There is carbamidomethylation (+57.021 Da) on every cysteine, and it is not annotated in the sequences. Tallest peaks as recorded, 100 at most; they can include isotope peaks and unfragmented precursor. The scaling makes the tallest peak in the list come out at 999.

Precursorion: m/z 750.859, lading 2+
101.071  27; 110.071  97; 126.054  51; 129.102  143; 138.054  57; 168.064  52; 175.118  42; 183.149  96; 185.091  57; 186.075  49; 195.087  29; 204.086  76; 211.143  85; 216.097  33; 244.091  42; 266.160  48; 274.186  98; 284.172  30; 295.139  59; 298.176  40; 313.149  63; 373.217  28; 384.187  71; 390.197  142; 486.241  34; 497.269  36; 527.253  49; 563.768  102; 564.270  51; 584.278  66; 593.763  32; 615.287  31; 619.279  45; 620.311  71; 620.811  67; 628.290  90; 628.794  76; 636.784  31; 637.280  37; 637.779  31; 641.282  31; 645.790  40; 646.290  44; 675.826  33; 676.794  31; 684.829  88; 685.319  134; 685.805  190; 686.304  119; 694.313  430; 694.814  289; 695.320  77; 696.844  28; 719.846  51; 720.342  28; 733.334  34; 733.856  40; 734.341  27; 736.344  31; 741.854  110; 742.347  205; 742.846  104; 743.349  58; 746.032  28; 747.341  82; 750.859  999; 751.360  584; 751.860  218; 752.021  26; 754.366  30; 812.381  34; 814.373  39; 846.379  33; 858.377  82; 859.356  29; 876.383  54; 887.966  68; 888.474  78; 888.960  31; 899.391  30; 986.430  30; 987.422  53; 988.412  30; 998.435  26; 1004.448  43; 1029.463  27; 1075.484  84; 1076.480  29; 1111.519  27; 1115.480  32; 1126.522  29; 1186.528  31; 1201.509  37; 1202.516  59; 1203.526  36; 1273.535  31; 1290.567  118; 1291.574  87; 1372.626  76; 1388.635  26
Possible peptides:
- IPSQAQEYGHKEN | very high
PTMs: none | Formula: C64H97N19O23 | Share of listed intensity explained: 74% | Cleavages seen: 12 of 12 | Protein match: Semenogelin-2 (SEMG2, Q02383) | Residues: 392-404 | Precursor neutral mass: 1499.703 Da | Peptide ends: one end was not made by the enzyme | Stretches of unproven order: none
What each peak is:
750.859 p++
751.360 p++ isotope
694.313 y12++
694.814 y12++ isotope
751.860 p++ 2nd isotope
742.347 p-NH3++
685.805 y12-NH3++
390.197 y3
685.319 y12-H2O++
686.304 y12-NH3++ isotope
1290.567 y11
741.854 p-H2O++
742.846 p-NH3++ isotope
110.071 imm H
183.149 a2
684.829 b12++
1291.574 y11 isotope
211.143 b2
1075.484 y9
858.377 y7-H2O
747.341 y6
695.320 y12++ 2nd isotope
620.311 b11++
384.187 int(PSQA)
620.811 b11++ isotope
584.278 y5
313.149 int(PSQ)
295.139 int(PSQ-H2O)
743.349 p-NH3++ 2nd isotope
185.091 int(PS)
876.383 y7
987.422 y8-NH3
527.253 y4
266.160 int(HK)
646.290 y11++ isotope
1004.448 y8
244.091 y2-H2O
645.790 y11++
298.176 b3
637.280 y11-NH3++
497.269 b5
675.826 b12-H2O++
216.097 int(SQ)
593.763 y10-NH3++
636.784 y11-H2O++
1186.528 y10-NH3
1273.535 y11-NH3
637.779 y11-NH3++ isotope
986.430 y8-H2O
754.366 b7
195.087 int(GH)
1076.480 y9 isotope
859.356 y7-NH3
101.071 imm Q
1111.519 b10

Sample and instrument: Sample species: Homo sapiens. Digestion protease: trypsin. Run on Orbitrap Fusion Lumos.